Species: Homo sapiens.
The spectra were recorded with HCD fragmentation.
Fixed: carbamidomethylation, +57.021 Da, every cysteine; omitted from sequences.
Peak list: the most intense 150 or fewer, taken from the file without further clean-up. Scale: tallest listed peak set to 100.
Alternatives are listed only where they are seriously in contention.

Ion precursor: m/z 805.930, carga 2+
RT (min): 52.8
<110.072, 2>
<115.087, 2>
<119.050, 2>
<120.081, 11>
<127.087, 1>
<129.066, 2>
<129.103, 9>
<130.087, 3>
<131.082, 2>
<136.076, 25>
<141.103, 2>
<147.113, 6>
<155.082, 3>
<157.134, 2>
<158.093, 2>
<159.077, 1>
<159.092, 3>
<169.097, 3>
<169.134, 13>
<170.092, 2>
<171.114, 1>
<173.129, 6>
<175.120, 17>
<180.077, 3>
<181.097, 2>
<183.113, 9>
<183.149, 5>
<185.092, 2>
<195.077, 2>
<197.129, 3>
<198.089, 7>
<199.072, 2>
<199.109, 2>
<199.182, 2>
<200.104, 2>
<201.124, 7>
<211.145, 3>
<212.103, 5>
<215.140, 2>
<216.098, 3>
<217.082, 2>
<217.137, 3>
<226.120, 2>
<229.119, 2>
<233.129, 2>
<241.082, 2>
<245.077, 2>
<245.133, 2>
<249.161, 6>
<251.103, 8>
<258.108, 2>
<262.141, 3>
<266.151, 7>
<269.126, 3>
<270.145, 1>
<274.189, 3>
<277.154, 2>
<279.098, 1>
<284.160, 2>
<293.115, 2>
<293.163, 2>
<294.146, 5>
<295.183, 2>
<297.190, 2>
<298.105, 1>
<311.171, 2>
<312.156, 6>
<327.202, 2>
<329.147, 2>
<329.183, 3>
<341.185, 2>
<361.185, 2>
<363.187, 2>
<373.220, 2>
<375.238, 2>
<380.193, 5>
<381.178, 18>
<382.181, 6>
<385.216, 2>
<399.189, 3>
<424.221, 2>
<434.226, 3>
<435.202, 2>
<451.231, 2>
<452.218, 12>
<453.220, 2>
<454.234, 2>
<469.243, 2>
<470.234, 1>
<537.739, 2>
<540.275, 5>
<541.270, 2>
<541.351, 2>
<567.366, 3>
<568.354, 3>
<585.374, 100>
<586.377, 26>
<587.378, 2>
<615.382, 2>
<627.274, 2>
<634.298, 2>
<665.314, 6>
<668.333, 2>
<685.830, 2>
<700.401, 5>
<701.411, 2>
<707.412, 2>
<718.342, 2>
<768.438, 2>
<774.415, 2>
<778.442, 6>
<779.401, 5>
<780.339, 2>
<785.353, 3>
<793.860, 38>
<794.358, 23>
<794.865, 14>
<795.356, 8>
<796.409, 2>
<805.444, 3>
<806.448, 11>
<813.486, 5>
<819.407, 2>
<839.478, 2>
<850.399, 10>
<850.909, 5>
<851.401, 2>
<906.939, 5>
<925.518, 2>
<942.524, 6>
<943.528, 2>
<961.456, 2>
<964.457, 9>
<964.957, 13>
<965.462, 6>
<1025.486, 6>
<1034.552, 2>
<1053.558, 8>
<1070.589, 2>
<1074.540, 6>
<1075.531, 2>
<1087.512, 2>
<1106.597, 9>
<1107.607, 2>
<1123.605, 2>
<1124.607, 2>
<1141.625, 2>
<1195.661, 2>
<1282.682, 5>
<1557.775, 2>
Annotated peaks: y1 175.12; y2 274.19; y3 375.24; y5 585.37; y6 700.40; y7 813.49; y8 942.52; y9 1070.59; y10 1141.63; b2 199.07; b3 312.16; b4 399.19; y1-17 158.09; y5-18 567.37; y9-17 1053.56; y10-18 1123.61; y10-17 1124.61; b3-18 294.15; b4-18 381.18; b5-18 452.22; a3 284.16; internal AQE 329.15; b4-18 isotope 382.18; b5-18 isotope 453.22; y5 isotope 586.38; y5 2nd isotope 587.38; y8 isotope 943.53
Potential peptides:
  [Gln->pyro-Glu]-QSLSAAQELDPLTVR (0.90)
PTMs: cyclisation to pyroglutamate on the N-terminus
Formula: C69H115N19O25
Intensity explained: 33%
Species: Homo sapiens
Precursor neutral mass: 1609.845 Da
Order taken from the database: Q1-S2, P11-L12